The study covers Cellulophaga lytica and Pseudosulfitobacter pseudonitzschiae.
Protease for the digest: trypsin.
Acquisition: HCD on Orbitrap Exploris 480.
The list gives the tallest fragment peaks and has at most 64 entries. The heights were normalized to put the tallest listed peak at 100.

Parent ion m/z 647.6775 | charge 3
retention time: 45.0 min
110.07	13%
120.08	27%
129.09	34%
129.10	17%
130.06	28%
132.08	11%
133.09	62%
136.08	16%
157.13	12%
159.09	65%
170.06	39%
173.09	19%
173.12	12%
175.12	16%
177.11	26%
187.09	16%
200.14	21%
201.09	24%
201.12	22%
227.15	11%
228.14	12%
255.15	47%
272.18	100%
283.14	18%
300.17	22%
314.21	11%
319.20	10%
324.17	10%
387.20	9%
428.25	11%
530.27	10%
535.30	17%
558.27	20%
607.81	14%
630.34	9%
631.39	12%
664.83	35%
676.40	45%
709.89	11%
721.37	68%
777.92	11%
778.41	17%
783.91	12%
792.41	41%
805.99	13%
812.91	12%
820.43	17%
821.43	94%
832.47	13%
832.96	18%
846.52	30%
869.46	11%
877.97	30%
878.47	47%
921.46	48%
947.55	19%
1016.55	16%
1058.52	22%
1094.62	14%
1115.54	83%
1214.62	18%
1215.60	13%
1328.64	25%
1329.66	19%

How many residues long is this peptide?
The peptide has 16 residues.

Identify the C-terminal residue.
Arginine, i.e. R.

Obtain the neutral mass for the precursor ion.
A neutral mass of 1940.011 Da follows from (m/z − 1.00728) × 3.

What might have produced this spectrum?
WLSLINVGHEAWFNVR
Estimated probability: 99%

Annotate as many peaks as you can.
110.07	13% [imm. H]
120.08	27% [imm. F]
129.09	34% [n/a]
129.10	17% [n/a]
130.06	28% [n/a]
132.08	11% [n/a]
133.09	62% [n/a]
136.08	16% [n/a]
157.13	12% [n/a]
159.09	65% [imm. W]
170.06	39% [n/a]
173.09	19% [internal EA-CO]
173.12	12% [n/a]
175.12	16% [y1]
177.11	26% [n/a]
187.09	16% [n/a]
200.14	21% [n/a]
201.09	24% [internal EA]
201.12	22% [internal LS]
227.15	11% [n/a]
228.14	12% [internal IN]
255.15	47% [n/a]
272.18	100% [a2]
283.14	18% [n/a]
300.17	22% [b2]
314.21	11% [internal LSL]
319.20	10% [n/a]
324.17	10% [n/a]
387.20	9% [b3]
428.25	11% [internal SLIN]
530.27	10% [n/a]
535.30	17% [y4]
558.27	20% [y9^2]
607.81	14% [y10^2]
630.34	9% [n/a]
631.39	12% [n/a]
664.83	35% [y11^2]
676.40	45% [n/a]
709.89	11% [n/a]
721.37	68% [y5]
777.92	11% [y13^2]
778.41	17% [y13^2 13C]
783.91	12% [n/a]
792.41	41% [y6]
805.99	13% [n/a]
812.91	12% [y14-NH3^2]
820.43	17% [n/a]
821.43	94% [y14^2]
832.47	13% [n/a]
832.96	18% [n/a]
846.52	30% [n/a]
869.46	11% [y15-NH3^2]
877.97	30% [y15^2]
878.47	47% [y15^2 13C]
921.46	48% [y7]
947.55	19% [n/a]
1016.55	16% [n/a]
1058.52	22% [y8]
1094.62	14% [n/a]
1115.54	83% [y9]
1214.62	18% [y10]
1215.60	13% [n/a]
1328.64	25% [y11]
1329.66	19% [n/a]